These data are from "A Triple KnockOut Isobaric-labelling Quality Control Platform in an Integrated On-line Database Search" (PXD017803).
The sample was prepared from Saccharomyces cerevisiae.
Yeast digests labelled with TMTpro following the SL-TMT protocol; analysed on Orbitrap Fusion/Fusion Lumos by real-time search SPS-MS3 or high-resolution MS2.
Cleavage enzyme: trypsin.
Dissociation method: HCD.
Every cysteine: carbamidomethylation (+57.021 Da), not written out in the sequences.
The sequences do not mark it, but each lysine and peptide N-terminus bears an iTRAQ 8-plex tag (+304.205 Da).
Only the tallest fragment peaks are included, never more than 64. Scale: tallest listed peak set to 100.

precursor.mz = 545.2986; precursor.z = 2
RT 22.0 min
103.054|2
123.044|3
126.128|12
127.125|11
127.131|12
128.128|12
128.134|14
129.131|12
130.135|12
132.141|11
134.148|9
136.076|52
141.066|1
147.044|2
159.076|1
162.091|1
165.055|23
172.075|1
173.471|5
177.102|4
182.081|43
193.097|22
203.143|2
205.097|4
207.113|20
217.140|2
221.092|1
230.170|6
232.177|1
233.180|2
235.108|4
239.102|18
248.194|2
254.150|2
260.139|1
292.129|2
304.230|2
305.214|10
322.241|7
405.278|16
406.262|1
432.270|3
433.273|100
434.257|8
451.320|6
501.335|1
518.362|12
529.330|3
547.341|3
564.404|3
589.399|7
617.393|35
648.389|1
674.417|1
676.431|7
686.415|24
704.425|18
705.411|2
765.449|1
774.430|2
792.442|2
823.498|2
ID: QLASFGY
How sure: almost certain
Modifications: only the fixed ones
Elemental formula: C44[13C]7H76N11[15N]O14
Matched intensity: 63%
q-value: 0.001
Annotated peaks:
mz,ion
136.076,imm. Y
141.066,AS-H2O internal
159.076,AS internal
177.102,FG-CO internal
182.081,y1
205.097,FG internal
207.113,SF-CO internal
221.092,y2-H2O
235.108,SF internal
239.102,y2
292.129,SFG internal
305.214,whole tag
405.278,a1
433.273,b1
518.362,a2
529.330,b2-NH3
589.399,a3
617.393,b3
676.431,a4
686.415,b4-H2O
704.425,b4